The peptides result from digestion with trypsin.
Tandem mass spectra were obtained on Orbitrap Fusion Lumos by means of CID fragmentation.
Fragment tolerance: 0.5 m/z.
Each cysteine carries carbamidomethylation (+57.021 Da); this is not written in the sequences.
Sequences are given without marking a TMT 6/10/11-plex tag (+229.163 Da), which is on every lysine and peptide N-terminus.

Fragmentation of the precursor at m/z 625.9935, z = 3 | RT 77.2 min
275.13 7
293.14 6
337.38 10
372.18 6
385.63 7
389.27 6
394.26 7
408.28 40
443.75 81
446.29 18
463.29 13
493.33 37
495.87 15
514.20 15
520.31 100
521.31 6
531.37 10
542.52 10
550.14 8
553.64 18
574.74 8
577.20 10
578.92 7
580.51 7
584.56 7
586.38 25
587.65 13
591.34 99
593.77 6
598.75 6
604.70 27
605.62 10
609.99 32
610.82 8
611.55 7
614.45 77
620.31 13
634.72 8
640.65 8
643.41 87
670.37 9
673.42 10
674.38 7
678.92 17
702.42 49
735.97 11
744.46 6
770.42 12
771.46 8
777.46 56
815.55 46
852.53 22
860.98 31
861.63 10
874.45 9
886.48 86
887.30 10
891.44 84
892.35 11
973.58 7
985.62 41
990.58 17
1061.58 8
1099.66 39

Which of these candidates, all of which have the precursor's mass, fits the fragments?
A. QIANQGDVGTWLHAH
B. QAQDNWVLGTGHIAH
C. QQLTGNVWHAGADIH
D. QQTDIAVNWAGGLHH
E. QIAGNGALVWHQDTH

Answer: D
Matches among the b and y ions: 3 for A, 1 for B, 1 for C, 19 for D and 5 for E.

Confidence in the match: 99%
Explained peaks: 293.14 is y2 +HH, 463.29 is y4 +GL, 520.31 is y5 +G, 591.34 is y6 +A, 777.46 is y7 +W, 389.27 is y7^2+, 891.44 is y8 +N, 446.29 is y8^2+, 990.58 is y9 +V, 495.87 is y9^2+, 1061.58 is y10 +A, 531.37 is y10^2+, 702.42 is b4, 815.55 is b5 +I, 886.48 is b6 +A, 985.62 is b7 +V, 493.33 is b7^2+, 1099.66 is b8 +N, 643.41 is b9^2+ +W, 678.92 is b10^2+ +A, 735.97 is b12^2+ +GG, 860.98 is b14^2+ +LH, 275.13 is y2-18, 874.45 is y8-17, 973.58 is y9-17, 578.92 is y11-18^2+, 620.31 is parent-18^3+, 521.31 is y5 13C, 887.30 is b6 13C, 892.35 is y8 13C